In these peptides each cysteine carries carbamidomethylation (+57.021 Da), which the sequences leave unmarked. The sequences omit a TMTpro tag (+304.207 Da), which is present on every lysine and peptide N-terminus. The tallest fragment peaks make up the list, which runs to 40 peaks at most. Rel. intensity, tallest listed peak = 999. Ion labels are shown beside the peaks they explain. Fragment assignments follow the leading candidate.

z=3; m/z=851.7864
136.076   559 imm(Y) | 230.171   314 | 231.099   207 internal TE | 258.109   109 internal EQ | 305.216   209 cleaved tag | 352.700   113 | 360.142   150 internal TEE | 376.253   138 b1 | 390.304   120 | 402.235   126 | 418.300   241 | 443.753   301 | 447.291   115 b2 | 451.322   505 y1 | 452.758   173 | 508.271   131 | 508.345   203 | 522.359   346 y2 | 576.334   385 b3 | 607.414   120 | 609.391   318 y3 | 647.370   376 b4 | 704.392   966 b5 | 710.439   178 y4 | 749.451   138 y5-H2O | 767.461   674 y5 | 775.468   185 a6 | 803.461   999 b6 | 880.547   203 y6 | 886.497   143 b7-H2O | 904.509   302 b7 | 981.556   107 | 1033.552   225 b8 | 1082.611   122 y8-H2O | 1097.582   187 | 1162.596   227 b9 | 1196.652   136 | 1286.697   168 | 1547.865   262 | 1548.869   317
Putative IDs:
#1 AAEAGVTEEQYGYLGTSAK	99%
Molecular formula: C100[13C]14H179N23[15N]4O38
Calculated monoisotopic mass: 2552.3255 Da
Error: +4.6 ppm
Intensity explained: 72%
Cleavages seen: 15 of 18
Observed mass: 2552.337 Da
Stretches of unproven order: Q10-Y13
Further peaks fit a co-eluting peptide: IGFTGSTEVGK (2+, m/z 852.50): y2 508.345, y3 607.414, y7 981.556, b8 1097.582, b9 1196.652, y10 1286.697

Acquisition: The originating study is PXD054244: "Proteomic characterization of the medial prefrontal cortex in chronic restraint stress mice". The sample comes from Mus musculus. Proteins were cut into peptides with trypsin. MS instrument: Orbitrap Fusion Lumos.